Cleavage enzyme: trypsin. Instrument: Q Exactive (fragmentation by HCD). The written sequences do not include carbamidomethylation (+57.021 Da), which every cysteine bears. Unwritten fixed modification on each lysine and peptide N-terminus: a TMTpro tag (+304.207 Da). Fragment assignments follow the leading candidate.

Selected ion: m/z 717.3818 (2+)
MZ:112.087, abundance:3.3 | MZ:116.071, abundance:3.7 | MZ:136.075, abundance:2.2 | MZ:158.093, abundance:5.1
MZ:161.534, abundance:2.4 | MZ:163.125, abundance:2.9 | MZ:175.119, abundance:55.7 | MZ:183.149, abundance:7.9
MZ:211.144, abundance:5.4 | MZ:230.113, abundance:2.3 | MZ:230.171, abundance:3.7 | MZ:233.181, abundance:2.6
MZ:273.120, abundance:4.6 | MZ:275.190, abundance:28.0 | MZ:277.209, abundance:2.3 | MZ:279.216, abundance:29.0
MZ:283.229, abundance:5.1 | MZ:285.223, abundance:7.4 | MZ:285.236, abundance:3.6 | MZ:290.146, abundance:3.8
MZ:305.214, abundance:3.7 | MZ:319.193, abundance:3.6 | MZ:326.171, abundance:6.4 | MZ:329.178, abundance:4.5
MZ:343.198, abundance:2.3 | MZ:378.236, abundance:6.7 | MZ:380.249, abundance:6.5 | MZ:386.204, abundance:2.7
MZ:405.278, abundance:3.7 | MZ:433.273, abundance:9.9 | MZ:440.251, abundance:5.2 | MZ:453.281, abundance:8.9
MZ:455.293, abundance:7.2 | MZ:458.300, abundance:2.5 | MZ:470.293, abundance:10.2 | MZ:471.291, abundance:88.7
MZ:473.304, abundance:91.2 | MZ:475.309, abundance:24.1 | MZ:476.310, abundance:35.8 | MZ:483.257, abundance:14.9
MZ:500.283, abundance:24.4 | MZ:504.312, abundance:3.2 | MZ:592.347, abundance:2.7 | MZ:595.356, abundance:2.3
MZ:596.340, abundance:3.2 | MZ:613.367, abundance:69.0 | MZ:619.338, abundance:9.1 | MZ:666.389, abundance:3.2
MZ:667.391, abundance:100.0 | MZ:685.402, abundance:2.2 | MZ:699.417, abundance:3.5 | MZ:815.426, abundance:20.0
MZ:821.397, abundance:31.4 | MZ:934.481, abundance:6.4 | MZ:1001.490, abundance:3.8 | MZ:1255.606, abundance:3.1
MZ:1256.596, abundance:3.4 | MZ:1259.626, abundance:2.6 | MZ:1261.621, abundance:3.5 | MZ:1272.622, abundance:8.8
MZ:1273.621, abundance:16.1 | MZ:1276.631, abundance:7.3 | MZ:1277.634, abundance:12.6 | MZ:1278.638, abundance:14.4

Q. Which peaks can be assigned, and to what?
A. 112.087 is imm(R-NH3), 158.093 is y(1)-NH3, 175.119 is y(1), 273.120 is y(2)-NH3, 290.146 is y(2), 305.214 is intact tag, 326.171 is int. DIP, 386.204 is y(3)-NH3, 405.278 is a(1), 433.273 is b(1), 483.257 is y(4)-NH3, 500.283 is y(4), 504.312 is b(2), 595.356 is y(5)-H2O, 596.340 is y(5)-NH3, 613.367 is y(5), 619.338 is b(3), 815.426 is y(7), 821.397 is b(5), 934.481 is b(6), 1001.490 is y(9)

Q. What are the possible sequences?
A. QADSDIPLDR
Est. probability: 0.99

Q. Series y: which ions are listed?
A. y1, y2, y4, y5, y7 and y9.